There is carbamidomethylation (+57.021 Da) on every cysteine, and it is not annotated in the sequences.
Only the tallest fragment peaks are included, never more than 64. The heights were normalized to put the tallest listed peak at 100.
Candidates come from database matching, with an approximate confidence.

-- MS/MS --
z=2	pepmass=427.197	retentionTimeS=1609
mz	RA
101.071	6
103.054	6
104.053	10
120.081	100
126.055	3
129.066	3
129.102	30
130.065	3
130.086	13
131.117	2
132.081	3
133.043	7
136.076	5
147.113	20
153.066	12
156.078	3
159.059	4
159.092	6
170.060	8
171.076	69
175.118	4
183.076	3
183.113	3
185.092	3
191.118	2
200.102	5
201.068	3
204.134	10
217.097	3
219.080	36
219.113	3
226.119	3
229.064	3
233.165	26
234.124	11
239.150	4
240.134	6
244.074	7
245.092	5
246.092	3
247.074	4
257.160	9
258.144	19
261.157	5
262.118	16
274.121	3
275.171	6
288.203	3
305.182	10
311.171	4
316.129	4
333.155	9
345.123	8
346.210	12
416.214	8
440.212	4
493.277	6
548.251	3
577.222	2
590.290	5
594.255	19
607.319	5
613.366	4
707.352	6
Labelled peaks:
Q immonium 101.071
M immonium 104.053
F immonium 120.081
y1-H2O 129.102
y1-NH3 130.086
y1 147.113
a2 219.080
b2-H2O 229.064
b2 247.074
y2-H2O 257.160
y2-NH3 258.144
y2 275.171
internal NFA 333.155
y3 346.210
y4 493.277
y5-NH3 590.290
y5 607.319
Sequence: DMNFAQK [confident]
Formula: C36H56N10O12S
Monoisotopic mass: 852.3800 Da
Share of listed intensity explained: 47%

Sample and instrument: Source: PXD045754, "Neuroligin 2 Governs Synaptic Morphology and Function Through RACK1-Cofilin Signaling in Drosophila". The sample comes from Drosophila melanogaster. Proteolysis: trypsin. The peptide ions were fragmented by HCD; the mass spectrometer was Q Exactive.